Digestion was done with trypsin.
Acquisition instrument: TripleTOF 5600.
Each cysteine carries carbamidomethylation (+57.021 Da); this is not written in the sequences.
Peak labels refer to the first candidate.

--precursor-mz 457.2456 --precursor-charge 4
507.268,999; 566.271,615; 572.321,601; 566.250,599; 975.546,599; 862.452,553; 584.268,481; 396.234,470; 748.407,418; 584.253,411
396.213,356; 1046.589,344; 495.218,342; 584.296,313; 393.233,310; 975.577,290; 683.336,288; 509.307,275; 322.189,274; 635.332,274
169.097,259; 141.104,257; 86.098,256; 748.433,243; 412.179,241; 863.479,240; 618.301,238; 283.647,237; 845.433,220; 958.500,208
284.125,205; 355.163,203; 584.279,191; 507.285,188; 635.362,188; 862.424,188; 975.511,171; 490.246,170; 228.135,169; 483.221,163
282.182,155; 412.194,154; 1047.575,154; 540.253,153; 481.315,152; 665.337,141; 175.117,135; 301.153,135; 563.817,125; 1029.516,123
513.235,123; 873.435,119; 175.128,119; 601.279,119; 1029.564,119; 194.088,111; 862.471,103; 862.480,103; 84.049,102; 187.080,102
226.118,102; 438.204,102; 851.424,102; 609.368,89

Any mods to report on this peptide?
No, nothing to report.

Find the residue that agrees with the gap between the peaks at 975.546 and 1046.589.
With a residue mass of 71.037, alanine (A) matches the gap of 71.043.

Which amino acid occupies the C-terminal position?
R (arginine).

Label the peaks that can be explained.
86.098 -> immonium L/I, 141.104 -> a_2, 169.097 -> b_2, 175.117 -> y_1, 226.118 -> b_3, 228.135 -> LN internal, 282.182 -> PAL internal, 284.125 -> PGE internal, 322.189 -> y_2, 355.163 -> b_4, 483.221 -> b_5, 490.246 -> y_4-17, 507.268 -> y_4, 509.307 -> PALNL internal, 566.250 -> b_6-18, 572.321 -> y_10^2, 584.268 -> b_6, 618.301 -> y_5-17, 635.332 -> y_5, 665.337 -> b_7-18, 683.336 -> b_7, 748.407 -> y_6, 845.433 -> y_7-17, 851.424 -> b_9, 862.452 -> y_7, 958.500 -> y_8-17, 975.546 -> y_8, 1029.564 -> y_9-17, 1046.589 -> y_9

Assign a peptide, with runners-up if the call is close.
APGEQTVPALNLQNAFR
Confidence: confident